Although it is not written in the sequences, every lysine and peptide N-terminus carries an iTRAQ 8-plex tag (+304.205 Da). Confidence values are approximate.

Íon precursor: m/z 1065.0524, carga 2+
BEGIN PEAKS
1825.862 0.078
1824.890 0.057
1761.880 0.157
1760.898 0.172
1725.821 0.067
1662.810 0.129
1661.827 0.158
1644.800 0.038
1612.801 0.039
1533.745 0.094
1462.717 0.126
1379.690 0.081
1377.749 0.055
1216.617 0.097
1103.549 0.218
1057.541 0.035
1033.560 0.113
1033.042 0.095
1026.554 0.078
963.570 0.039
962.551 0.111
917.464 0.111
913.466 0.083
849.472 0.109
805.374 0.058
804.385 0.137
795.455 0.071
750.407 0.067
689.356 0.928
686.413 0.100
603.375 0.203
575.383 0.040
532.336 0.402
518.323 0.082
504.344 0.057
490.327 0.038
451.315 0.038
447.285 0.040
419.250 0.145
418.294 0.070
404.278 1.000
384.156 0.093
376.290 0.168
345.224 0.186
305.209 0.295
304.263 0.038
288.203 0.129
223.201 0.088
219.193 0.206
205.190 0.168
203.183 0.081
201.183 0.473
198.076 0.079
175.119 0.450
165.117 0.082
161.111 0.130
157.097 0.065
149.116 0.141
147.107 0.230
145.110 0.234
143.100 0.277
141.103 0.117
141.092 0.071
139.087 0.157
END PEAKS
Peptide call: VQAM[Oxidation]YIWIDGTGEGLR
Confidence: medium, 80%
Also possible: VQAM[Oxidation]YIWIDGTGEGIR - very low, 15%
Precursor neutral mass: 2128.090 Da
Fragment ions, assuming the first: 175.119 y(1) | 288.203 y(2) | 305.209 whole tag | 345.224 y(3) | 376.290 a(1) | 404.278 b(1) | 504.344 a(2) | 532.336 b(2) | 575.383 a(3) | 603.375 b(3) | 686.413 b(4)-CH4SO | 689.356 y(7) | 750.407 b(4) | 804.385 y(8) | 849.472 b(5)-CH4SO | 913.466 b(5) | 917.464 y(9) | 962.551 b(6)-CH4SO | 1026.554 b(6) | 1103.549 y(10) | 1216.617 y(11) | 1379.690 y(12) | 1661.827 y(15)-CH4SO | 1725.821 y(15) | 1824.890 b(14)-NH3

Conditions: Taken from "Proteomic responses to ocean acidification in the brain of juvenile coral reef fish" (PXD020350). The sample under study is from Acanthochromis polyacanthus. Sample details: material: whole brain; time: juvenile, 5 weeks old; extract: protein, tryptic peptides, SCX fractionated; mixed channels: control and elevated CO2 (short-term, long-term, inter-generational) for sensitive and tolerant parental phenotypes. The digesting enzyme was trypsin. Note that the instrument was Q Exactive HF.